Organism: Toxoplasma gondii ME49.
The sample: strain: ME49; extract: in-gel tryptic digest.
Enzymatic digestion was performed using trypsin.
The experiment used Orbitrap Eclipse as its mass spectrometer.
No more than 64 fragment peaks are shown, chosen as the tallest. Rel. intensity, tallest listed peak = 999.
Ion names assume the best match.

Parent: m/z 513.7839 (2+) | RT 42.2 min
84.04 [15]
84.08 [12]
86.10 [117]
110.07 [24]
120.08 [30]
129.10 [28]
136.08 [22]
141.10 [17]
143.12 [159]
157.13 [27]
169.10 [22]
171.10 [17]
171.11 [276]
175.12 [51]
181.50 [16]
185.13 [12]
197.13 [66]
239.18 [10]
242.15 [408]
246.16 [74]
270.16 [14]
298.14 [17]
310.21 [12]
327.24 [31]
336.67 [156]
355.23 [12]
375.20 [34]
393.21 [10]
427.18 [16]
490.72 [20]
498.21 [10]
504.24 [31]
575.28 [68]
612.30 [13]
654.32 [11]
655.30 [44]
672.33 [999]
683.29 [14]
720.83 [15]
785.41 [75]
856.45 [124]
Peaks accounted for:
84.04	immonium E-H2O
86.10	immonium L/I
141.10	internal PA-CO
143.12	a2
157.13	internal LA-CO
169.10	internal PA
171.11	b2
175.12	y1
185.13	internal LA
242.15	b3
246.16	y2
298.14	internal PAE
327.24	a4
336.67	y6^2
355.23	b4
375.20	y3
393.21	y7^2
427.18	internal PAEE
504.24	y4
575.28	y5
654.32	y6-H2O
655.30	y6-NH3
672.33	y6
785.41	y7
856.45	y8
Interpretation: GLALPAEEAR
Probability: 99%
Chemical formula: C44H75N13O15
Monoisotopic mass: 1025.5506 Da
Precursor error: +2.6 ppm
Intensity explained: 90%
Bonds covered: 8 of 9
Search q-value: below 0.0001
From protein: Uncharacterized protein (TGME49_269290, S8GIN8)
Residues: 1260-1269
Species: Toxoplasma gondii
Precursor neutral mass: 1025.553 Da
Order not shown by the fragments: G1-L2